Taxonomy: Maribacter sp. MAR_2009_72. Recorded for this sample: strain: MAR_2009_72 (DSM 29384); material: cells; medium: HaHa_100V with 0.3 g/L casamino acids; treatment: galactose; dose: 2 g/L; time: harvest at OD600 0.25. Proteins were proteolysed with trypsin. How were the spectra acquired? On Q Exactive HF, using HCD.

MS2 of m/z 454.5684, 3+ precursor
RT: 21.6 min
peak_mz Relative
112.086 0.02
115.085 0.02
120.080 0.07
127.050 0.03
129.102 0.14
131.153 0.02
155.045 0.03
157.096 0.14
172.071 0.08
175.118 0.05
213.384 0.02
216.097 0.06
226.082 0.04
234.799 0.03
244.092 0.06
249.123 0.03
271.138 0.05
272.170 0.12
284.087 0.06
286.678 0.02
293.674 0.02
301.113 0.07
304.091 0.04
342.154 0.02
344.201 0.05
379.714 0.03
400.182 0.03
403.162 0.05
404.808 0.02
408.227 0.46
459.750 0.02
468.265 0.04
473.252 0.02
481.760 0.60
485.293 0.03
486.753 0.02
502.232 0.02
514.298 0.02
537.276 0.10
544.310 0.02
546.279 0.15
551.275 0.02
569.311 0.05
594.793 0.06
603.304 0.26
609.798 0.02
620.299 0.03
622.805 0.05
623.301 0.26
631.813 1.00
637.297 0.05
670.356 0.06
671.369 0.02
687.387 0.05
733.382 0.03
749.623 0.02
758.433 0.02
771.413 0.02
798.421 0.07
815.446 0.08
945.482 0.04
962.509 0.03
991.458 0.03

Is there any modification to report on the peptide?
Negative.

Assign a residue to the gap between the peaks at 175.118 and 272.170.
With a residue mass of 97.053, proline (P) matches the gap of 97.052.

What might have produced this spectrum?
- VGNEFGATTGRPR	high, 99%

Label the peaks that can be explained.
[(175.118, "y1"), (272.170, "y2"), (485.293, "y4"), (293.674, "y5++"), (687.387, "y6"), (344.201, "y6++"), (379.714, "y7++"), (815.446, "y8"), (408.227, "y8++"), (962.509, "y9"), (481.760, "y9++"), (546.279, "y10++"), (603.304, "y11++"), (631.813, "y12++"), (157.096, "b2"), (271.138, "b3"), (400.182, "b4"), (468.265, "y4-NH3"), (569.311, "y5-NH3"), (670.356, "y6-NH3"), (798.421, "y8-NH3"), (945.482, "y9-NH3"), (473.252, "y9-NH3++"), (537.276, "y10-H2O++"), (594.793, "y11-NH3++"), (622.805, "y12-H2O++"), (623.301, "y12-NH3++"), (129.102, "a2"), (172.071, "int. GN"), (216.097, "int. NE-CO"), (226.082, "int. NE-H2O"), (244.092, "int. NE"), (301.113, "int. GNE"), (112.086, "immonium R-NH3"), (120.080, "immonium F")]

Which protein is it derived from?
Adenylosuccinate synthetase (purA, A0A1H4Q290, Maribacter dokdonensis), residues 293 to 305 (not unique: other genes encoding it, 1).

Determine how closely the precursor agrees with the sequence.
Error -1.0 ppm vs. calculated m/z 454.5689.